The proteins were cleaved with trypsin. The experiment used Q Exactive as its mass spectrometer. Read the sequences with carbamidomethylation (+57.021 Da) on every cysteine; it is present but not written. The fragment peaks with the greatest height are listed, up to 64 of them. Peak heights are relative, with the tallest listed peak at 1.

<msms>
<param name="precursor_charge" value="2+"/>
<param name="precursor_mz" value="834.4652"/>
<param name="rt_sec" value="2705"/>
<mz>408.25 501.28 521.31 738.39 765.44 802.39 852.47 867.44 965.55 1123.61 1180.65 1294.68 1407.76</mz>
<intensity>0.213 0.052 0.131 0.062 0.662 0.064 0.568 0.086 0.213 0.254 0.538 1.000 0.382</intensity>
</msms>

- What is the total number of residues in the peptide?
  The peptide has 15 residues.

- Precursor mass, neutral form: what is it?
  Using (m/z − 1.00728) × 2, the mass is 1666.916 Da.

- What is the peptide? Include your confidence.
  {"FLINGGTISPFLFNK": "near certain"}

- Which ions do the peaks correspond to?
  {"521.31": "y4", "765.44": "y6", "852.47": "y7", "965.55": "y8", "1123.61": "y10", "1180.65": "y11", "1294.68": "y12", "1407.76": "b13"}

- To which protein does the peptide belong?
  Protein Ycf2 (ycf2-A, P56786), residues 960 to 974 (not unique: other genes encoding it, 1).

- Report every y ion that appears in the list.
  y4, y6, y7, y8, y10, y11 and y12.